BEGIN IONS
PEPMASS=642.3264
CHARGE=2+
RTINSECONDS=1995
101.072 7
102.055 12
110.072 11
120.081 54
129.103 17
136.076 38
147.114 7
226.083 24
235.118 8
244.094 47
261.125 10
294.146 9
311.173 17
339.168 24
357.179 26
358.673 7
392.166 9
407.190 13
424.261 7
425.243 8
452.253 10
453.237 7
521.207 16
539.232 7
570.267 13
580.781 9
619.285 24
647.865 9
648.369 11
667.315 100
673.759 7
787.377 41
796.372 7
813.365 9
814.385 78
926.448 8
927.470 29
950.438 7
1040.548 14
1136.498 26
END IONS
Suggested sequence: ENLLFPYMEK (prob. 99%)
PTMs: none | Chemical formula: C60H90N12O17S | Cleavages seen: 6 of 9 | Organism: Acididesulfobacillus acetoxydans | Precursor neutral mass: 1282.638 Da | Order taken from the database: E1-N2, Y7-E9
Peak identities:
a(1)+: 102.055
imm(F): 120.081
y(1)-H2O+: 129.103
imm(Y): 136.076
y(1)+: 147.114
b(2)-H2O+: 226.083
b(2)+: 244.094
PY internal: 261.125
b(3)-H2O+: 339.168
b(3)+: 357.179
PYM internal: 392.166
b(4)-H2O+: 452.253
b(4)-NH3+: 453.237
PYME internal: 521.207
FPYM internal: 539.232
y(4)+: 570.267
y(5)+: 667.315
y(6)-H2O+: 796.372
y(6)+: 814.385
y(7)+: 927.470
y(8)+: 1040.548

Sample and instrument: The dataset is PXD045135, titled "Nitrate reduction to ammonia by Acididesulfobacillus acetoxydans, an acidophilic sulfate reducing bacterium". Sample origin: Acididesulfobacillus acetoxydans. Sample details: strain: DSM 29876; material: cells; medium: anoxic basal medium with glycerol and yeast extract; time: mid-exponential phase; treatment: nitrate as electron acceptor (20 mM nitrate). The proteins underwent trypsin digestion. Instrument: Orbitrap Exploris 480, HCD.